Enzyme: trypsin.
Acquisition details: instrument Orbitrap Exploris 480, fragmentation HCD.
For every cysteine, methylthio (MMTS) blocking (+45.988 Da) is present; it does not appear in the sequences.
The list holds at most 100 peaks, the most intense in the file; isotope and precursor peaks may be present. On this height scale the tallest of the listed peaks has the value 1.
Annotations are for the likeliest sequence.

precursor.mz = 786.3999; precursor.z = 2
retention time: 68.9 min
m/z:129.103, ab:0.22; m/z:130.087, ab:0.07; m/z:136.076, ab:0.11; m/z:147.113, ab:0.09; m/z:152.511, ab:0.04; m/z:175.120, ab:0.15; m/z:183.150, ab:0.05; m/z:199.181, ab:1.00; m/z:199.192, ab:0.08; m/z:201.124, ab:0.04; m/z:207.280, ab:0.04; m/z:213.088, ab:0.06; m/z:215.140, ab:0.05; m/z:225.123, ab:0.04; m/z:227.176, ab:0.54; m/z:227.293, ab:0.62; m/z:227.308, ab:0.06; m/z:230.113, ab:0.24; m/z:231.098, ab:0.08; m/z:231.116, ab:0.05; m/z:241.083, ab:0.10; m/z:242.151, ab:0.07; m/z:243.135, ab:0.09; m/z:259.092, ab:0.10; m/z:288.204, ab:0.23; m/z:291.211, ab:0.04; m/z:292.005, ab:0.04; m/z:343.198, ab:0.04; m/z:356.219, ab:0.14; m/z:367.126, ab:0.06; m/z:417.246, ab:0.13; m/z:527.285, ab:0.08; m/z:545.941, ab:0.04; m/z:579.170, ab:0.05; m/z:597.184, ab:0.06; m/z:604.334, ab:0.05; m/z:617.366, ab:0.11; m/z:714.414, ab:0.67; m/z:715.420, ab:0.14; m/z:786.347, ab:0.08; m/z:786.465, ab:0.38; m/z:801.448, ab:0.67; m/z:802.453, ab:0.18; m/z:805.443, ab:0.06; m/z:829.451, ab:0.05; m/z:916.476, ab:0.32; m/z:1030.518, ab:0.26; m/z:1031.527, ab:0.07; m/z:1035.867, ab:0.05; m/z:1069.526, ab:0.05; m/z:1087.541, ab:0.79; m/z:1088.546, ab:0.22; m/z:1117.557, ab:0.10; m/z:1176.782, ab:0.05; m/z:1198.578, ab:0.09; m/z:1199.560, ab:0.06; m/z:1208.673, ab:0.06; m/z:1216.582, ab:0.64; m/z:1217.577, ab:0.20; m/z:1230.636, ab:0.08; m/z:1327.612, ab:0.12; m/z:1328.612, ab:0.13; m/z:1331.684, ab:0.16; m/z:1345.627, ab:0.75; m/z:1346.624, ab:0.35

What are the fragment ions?
y_1 +R = 175.120, y_2 +L = 288.204, y_3 +E = 417.246, y_5 +SL = 617.366, y_6 +P = 714.414, y_7 +S = 801.448, y_8 +D = 916.476, y_9 +N = 1030.518, y_10 +G = 1087.541, y_11 +E = 1216.582, y_12 +E = 1345.627, b_2 +LI = 227.176, b_3 +E = 356.219, y_10-H2O = 1069.526, y_11-H2O = 1198.578, y_11-NH3 = 1199.560, y_12-H2O = 1327.612, a_2 = 199.181, internal SL = 201.124, internal IE-CO = 215.140, internal IE-H2O = 225.123, internal EE-CO = 231.098, internal EE-H2O = 241.083, internal IE = 243.135, internal EE = 259.092, y_6 isotope = 715.420, y_7 isotope = 802.453, y_9 isotope = 1031.527, y_10 isotope = 1088.546, y_11 isotope = 1217.577, y_12-H2O isotope = 1328.612, y_12 isotope = 1346.624

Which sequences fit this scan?
LIEEGNDSPSLELR, probability 99%